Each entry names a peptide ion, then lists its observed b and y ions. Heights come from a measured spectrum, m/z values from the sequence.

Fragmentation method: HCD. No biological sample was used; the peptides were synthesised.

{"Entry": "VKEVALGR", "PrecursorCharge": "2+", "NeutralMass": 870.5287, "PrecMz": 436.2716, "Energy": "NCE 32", "masses": [175.119, 228.171, 232.140, 345.224, 357.213, 386.737, 416.262, 515.330, 644.373, 772.468], "heights": [7, 7, 3, 5, 9, 19, 20, 37, 100, 7], "ion": ["y1", "b2", "y2", "y3", "b3", "y7++", "y4", "y5", "y6", "y7"]}

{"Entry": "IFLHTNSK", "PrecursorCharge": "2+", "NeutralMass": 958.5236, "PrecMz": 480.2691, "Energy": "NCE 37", "masses": [147.113, 234.145, 261.160, 293.651, 348.188, 350.193, 374.244, 423.727, 449.235, 511.303, 586.294, 612.350, 699.378, 846.447], "heights": [18, 29, 52, 54, 42, 18, 1, 14, 100, 3, 93, 1, 46, 24], "ion": ["y1", "y2", "b2", "y5++", "y3", "y6++", "b3", "y7++", "y4", "b4", "y5", "b5", "y6", "y7"]}

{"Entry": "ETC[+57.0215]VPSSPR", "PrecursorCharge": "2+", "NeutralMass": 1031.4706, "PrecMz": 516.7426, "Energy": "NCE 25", "masses": [231.098, 272.148, 391.128, 401.697, 446.236, 452.221, 490.197, 543.289, 642.357, 802.388], "heights": [3, 5, 8, 3, 2, 2, 4, 100, 8, 9], "ion": ["b2", "y5++", "b3", "y7++", "y4", "y8++", "b4", "y5", "y6", "y7"]}

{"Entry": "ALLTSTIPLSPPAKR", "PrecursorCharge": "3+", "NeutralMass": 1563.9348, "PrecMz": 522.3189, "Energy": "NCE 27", "masses": [175.119, 185.128, 284.682, 298.213, 328.198, 399.260, 433.266, 471.304, 489.808, 540.332, 568.357, 583.848, 634.372, 655.389, 690.914, 747.456, 768.473, 865.525, 978.609], "heights": [2, 51, 10, 12, 5, 5, 70, 5, 10, 7, 23, 43, 76, 16, 64, 2, 5, 100, 2], "ion": ["y1", "b2", "y5++", "b3", "y6++", "b4", "y8++", "y4", "y9++", "y10++", "y5", "y11++", "y12++", "y6", "y13++", "y14++", "y7", "y8", "y9"]}

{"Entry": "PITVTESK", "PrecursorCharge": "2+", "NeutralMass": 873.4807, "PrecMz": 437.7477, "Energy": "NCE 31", "masses": [147.113, 211.144, 234.145, 312.192, 363.187, 411.260, 464.235, 563.304, 664.351, 777.435], "heights": [20, 27, 36, 8, 9, 1, 34, 13, 100, 31], "ion": ["y1", "b2", "y2", "b3", "y3", "b4", "y4", "y5", "y6", "y7"]}

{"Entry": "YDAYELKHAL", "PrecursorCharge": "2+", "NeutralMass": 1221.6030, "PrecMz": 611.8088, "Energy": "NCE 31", "masses": [279.098, 340.198, 350.135, 437.245, 468.293, 472.764, 530.277, 546.261, 581.377, 710.420, 873.483, 944.520, 1059.547], "heights": [100, 49, 56, 26, 14, 41, 12, 15, 23, 35, 27, 32, 22], "ion": ["b2", "y3", "b3", "y7++", "y4", "y8++", "y9++", "b9++", "y5", "y6", "y7", "y8", "y9"]}

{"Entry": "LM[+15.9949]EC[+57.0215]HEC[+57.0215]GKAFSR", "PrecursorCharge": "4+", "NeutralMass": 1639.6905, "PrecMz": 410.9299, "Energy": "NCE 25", "masses": [175.119, 240.632, 261.127, 262.151, 333.190, 344.133, 364.507, 390.169, 408.654, 409.219, 413.205, 417.850, 460.864, 477.727, 480.257, 509.876, 546.256, 581.228, 626.271, 665.373, 690.793], "heights": [4, 3, 4, 8, 3, 2, 5, 2, 1, 15, 11, 11, 26, 10, 20, 100, 14, 2, 12, 2, 3], "ion": ["y1", "y4++", "b2", "y2", "y6++", "b5++", "y9+++", "b3", "b6++", "y3", "y7++", "y10+++", "y11+++", "y8++", "y4", "y12+++", "y9++", "b9++", "y10++", "y6", "y11++"]}

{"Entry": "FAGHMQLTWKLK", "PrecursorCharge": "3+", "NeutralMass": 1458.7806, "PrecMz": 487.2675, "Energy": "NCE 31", "masses": [147.113, 219.113, 260.197, 276.134, 287.689, 336.650, 338.213, 388.292, 394.755, 413.193, 443.716, 524.305, 544.234, 574.371, 592.834, 600.803, 621.345, 656.863, 672.292, 675.419, 785.376, 788.503, 886.424, 916.561, 1047.602, 1072.503], "heights": [23, 21, 24, 2, 2, 8, 6, 19, 1, 9, 3, 5, 8, 36, 25, 1, 69, 100, 22, 40, 8, 18, 2, 12, 19, 2], "ion": ["y1", "b2", "y2", "b3", "y4++", "b6++", "y5++", "y3", "y6++", "b4", "b8++", "y8++", "b5", "y4", "y9++", "b10++", "y10++", "y11++", "b6", "y5", "b7", "y6", "b8", "y7", "y8", "b9"]}

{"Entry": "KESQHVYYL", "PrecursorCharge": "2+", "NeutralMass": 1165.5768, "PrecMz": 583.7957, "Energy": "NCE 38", "masses": [132.102, 258.145, 295.165, 305.651, 345.177, 355.185, 436.717, 455.227, 473.235, 610.294, 694.356, 709.363, 872.426], "heights": [8, 3, 38, 53, 1, 22, 6, 3, 11, 100, 2, 38, 14], "ion": ["y1", "b2", "y2", "b5++", "b3", "b6++", "b7++", "y7++", "b4", "b5", "y5", "b6", "b7"]}

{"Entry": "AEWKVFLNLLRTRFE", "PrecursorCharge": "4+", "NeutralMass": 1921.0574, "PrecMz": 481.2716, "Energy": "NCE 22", "masses": [201.087, 411.235, 436.919, 467.777, 512.640, 524.799, 574.667, 581.341, 614.330, 617.681, 654.875, 704.409, 761.398, 768.456], "heights": [14, 1, 2, 2, 4, 12, 100, 10, 2, 16, 9, 13, 2, 2], "ion": ["b2", "y6++", "y10+++", "y7++", "y12+++", "y8++", "y13+++", "y9++", "b5", "y14+++", "y10++", "y11++", "b6", "y12++"]}

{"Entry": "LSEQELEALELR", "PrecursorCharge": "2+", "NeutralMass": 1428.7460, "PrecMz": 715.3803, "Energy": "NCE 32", "masses": [175.119, 201.123, 288.203, 330.166, 417.246, 458.225, 530.330, 550.801, 587.267, 601.367, 700.351, 730.409, 829.394, 843.493, 900.431, 972.536, 1100.595, 1229.637, 1316.669], "heights": [17, 18, 41, 7, 31, 8, 31, 2, 13, 81, 3, 100, 1, 98, 2, 82, 38, 18, 19], "ion": ["y1", "b2", "y2", "b3", "y3", "b4", "y4", "y9++", "b5", "y5", "b6", "y6", "b7", "y7", "b8", "y8", "y9", "y10", "y11"]}